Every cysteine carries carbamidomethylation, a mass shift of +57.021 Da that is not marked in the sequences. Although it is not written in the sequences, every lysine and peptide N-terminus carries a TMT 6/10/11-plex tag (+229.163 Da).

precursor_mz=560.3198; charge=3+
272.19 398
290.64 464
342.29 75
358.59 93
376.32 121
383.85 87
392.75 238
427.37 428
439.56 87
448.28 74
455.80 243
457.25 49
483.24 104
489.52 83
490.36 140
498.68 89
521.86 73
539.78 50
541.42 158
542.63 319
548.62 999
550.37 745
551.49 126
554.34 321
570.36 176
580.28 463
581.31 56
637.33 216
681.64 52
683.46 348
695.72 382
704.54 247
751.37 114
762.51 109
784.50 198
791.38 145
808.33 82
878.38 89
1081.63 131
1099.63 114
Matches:
- AGVLLTSGNGPPNPR: 0.99
Modifications: only the fixed ones | Theoretical neutral mass: 1677.9365 Da | Intensity explained: 75% | Bond coverage: 10 of 14 | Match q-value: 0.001 | From protein: Decreased expression in renal and prostate cancer protein (DERPC, P0CG12) | Protein positions: 187-201 | Neutral mass: 1677.938 Da
Explained peaks:
272.19 398 y2
290.64 464 y5²⁺
342.29 75 b5²⁺
358.59 93 ?
376.32 121 y7²⁺
383.85 87 ?
392.75 238 b6²⁺
427.37 428 b7-H2O²⁺
439.56 87 ?
448.28 74 y9²⁺
455.80 243 b8-H2O²⁺
457.25 49 b3
483.24 104 y4
489.52 83 ?
490.36 140 ?
498.68 89 y10²⁺
521.86 73 b9²⁺
539.78 50 ?
541.42 158 b10-H2O²⁺
542.63 319 ?
548.62 999 ?
550.37 745 b10²⁺
551.49 126 ?
554.34 321 precursor-H2O³⁺
570.36 176 b4
580.28 463 y5
581.31 56 y5 M+1
637.33 216 y6
681.64 52 ?
683.46 348 b5
695.72 382 b13-H2O²⁺
704.54 247 b13²⁺
751.37 114 y7
762.51 109 ?
784.50 198 b6
791.38 145 y8-NH3
808.33 82 y8
878.38 89 y9-NH3
1081.63 131 b10-H2O
1099.63 114 b10

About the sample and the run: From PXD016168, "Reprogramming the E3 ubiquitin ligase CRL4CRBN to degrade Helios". Origin (species): Homo sapiens. Experimental condition: run type: fraction series; strain: Jurkat; material: cells; health: T-cell acute lymphoblastic leukemia cell line; time: 4 hours; tmt channels: vehicle (DMSO) x3, ALV1 1 µM, ALV2 1 µM; fraction: 1. Peptides were produced with trypsin as the protease. The instrument was Orbitrap Fusion Lumos, and the fragmentation method was CID. Fragment m/z values are accurate only to about 0.5.